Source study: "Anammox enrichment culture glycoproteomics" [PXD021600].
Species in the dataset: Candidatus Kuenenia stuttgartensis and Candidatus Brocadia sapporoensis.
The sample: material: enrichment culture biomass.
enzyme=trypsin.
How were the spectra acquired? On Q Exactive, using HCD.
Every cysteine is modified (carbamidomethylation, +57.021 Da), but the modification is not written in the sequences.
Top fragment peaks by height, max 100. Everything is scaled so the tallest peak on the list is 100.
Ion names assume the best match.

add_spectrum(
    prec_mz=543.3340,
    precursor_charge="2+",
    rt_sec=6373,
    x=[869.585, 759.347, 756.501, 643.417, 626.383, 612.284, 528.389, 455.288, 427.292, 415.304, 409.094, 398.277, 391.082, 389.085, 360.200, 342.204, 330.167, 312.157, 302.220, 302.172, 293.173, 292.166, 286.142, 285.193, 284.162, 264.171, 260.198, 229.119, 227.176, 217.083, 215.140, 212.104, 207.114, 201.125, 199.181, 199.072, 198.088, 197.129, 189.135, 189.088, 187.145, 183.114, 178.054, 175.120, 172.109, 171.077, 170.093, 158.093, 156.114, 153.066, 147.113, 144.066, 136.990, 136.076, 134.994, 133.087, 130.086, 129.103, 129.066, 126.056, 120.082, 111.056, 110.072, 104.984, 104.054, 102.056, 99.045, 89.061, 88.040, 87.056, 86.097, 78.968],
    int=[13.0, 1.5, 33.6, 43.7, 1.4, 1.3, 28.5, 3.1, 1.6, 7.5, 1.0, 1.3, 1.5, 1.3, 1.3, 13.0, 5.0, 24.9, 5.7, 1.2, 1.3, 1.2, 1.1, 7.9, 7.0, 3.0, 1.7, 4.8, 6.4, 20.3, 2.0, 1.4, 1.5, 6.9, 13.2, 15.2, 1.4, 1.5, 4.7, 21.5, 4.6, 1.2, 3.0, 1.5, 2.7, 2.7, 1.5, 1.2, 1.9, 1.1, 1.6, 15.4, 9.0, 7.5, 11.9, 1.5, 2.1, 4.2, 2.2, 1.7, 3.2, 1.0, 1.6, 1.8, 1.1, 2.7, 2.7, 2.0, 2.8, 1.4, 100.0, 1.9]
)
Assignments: imm L/I at 86.097, a1+ at 88.040, y1-NH3+ at 172.109, int. TL-CO at 187.145, a2+ at 189.088, y1+ at 189.135, int. TL-H2O at 197.129, b2-H2O+ at 199.072, int. LL-CO at 199.181, int. LD-CO at 201.125, int. TL at 215.140, b2+ at 217.083, int. LL at 227.176, int. LD at 229.119, y2-NH3+ at 285.193, a3+ at 302.172, y2+ at 302.220, b3-H2O+ at 312.157, b3+ at 330.167, int. LLD at 342.204, y3-NH3+ at 398.277, y3+ at 415.304, int. LLDL at 455.288, y4+ at 528.389, y5+ at 643.417, y6+ at 756.501, y7+ at 869.585
Best hit: DTLLDLILR[Methyl] (90%)
Mods: methylation on R9; Theoretical neutral mass: 1084.6492 Da; Mass error: +3.9 ppm; Matched intensity: 77%; Cleavages seen: 7 of 8; Protein: RidA family protein (KsCSTR_11150, Q1PYJ8); Organism: Kuenenia stuttgartiensis; Observed mass: 1084.653 Da